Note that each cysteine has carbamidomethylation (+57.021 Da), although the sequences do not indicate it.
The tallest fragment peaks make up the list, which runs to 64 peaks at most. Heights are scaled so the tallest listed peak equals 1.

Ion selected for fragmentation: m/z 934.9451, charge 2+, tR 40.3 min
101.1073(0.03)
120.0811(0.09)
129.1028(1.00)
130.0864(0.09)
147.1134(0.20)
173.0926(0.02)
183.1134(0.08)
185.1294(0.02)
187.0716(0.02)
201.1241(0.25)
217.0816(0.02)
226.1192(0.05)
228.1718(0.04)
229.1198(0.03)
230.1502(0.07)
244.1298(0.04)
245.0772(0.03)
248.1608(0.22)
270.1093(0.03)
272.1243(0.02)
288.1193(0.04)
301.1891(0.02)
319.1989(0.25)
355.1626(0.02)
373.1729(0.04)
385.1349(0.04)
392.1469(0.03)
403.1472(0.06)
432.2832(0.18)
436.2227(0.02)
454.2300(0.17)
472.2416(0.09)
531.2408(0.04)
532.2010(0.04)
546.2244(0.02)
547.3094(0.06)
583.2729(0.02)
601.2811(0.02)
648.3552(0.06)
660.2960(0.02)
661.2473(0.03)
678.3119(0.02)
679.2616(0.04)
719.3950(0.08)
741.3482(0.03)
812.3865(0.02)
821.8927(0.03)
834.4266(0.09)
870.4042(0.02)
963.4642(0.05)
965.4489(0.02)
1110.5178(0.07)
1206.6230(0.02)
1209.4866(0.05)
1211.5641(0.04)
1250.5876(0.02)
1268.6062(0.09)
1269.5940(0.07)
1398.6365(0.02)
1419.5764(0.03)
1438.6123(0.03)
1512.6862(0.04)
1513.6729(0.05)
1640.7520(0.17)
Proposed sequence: EVKDEGTFEDATDIATK [99%]
PTMs: none | Precursor mass error: +3.7 ppm | Cleavages seen: 15 of 16 | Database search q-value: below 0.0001 | Order not fixed by the main ion series: E1-V2
Matched peaks:
mz,ion
147.1134,y1
248.1608,y2
319.1989,y3
432.2832,y4
547.3094,y5
648.3552,y6
719.3950,y7
834.4266,y8
963.4642,y9
1110.5178,y10
1211.5641,y11
1268.6062,y12
1512.6862,y14
1640.7520,y15
229.1198,b2
472.2416,b4
601.2811,b5
129.1028,y1-H2O
130.0864,y1-NH3
230.1502,y2-H2O
301.1891,y3-H2O
1250.5876,y12-H2O
812.3865,y15-NH3^2+
454.2300,b4-H2O
583.2729,b5-H2O
741.3482,b7-H2O
1419.5764,b13-H2O
201.1241,a2
173.0926,int(AT)
185.1294,int(IA)
187.0716,int(EG)
217.0816,int(TD)
228.1718,int(VK)
244.1298,int(KD)
245.0772,int(DE)
270.1093,int(EGT-H2O)
288.1193,int(EGT)
355.1626,int(KDE-H2O)
373.1729,int(KDE)
392.1469,int(FED)
403.1472,int(DEGT)
101.1073,K immonium
120.0811,F immonium

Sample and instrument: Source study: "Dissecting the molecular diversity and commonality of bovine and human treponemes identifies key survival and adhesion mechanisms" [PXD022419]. Peptides were produced with trypsin as the protease. For these measurements the instrument was Q Exactive.